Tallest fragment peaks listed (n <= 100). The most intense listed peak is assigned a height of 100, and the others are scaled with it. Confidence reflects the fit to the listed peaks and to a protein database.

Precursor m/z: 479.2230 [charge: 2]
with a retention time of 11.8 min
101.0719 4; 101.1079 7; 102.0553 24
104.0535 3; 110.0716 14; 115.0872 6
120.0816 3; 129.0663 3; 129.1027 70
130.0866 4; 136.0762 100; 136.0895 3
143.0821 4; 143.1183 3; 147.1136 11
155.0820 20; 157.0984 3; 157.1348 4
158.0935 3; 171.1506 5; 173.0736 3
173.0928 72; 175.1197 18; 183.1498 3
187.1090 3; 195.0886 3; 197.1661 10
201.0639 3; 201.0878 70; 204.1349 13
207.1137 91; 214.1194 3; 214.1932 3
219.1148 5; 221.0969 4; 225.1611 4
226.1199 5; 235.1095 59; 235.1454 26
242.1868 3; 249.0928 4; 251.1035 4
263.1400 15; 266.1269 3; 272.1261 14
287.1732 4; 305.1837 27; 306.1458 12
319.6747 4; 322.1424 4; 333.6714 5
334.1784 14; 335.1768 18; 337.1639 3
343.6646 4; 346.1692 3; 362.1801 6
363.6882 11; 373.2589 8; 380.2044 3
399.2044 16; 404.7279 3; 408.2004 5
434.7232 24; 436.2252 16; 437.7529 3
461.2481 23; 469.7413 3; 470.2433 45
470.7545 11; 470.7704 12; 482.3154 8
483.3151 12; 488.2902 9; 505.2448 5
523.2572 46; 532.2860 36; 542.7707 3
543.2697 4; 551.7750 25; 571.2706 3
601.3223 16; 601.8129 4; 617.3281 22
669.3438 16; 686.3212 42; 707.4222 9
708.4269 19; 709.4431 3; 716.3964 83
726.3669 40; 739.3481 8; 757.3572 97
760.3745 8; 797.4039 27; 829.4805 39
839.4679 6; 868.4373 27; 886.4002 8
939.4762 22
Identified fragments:
immonium K	101.11
immonium E	102.06
immonium M	104.05
y1-H2O	129.10
y1-NH3	130.09
immonium Y	136.08
y1	147.11
a2	173.09
y2-NH3	187.11
b2	201.09
y2	204.13
b3	272.13
y3-H2O	287.17
y3	305.18
internal AYS	322.14
y6++	343.66
y4	436.23
y5-H2O	505.24
y5	523.26
y6	686.32
y7-H2O	739.35
y7	757.36
y8	886.40
Best hit: AEAYSMTGK
Match confidence: almost certain
Elemental formula: C40H64N10O15S
Calculated mass: 956.4273 Da
Precursor error: +4.3 ppm
Protein match: A-type ATP synthase subunit I (atpI, Q6LYF2)
Neutral mass: 956.431 Da
Probable co-eluting peptide: AYVYAAAGHAGQTR (3+), giving y1 175.12, b2 235.11, b3 334.18, y4 461.25, y5 532.29, y6 669.34, y7 726.37, y8 797.40, y9 868.44, y10 939.48

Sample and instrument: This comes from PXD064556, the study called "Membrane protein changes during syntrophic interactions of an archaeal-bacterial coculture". Species in the dataset: Nitratidesulfovibrio vulgaris str. Hildenborough and Methanococcus maripaludis S2. Experimental condition: material: whole cells; medium: CCMA medium, anaerobic, 37 °C; time: stationary phase. Protease: trypsin. Recorded with HCD fragmentation (instrument: Orbitrap Exploris 480).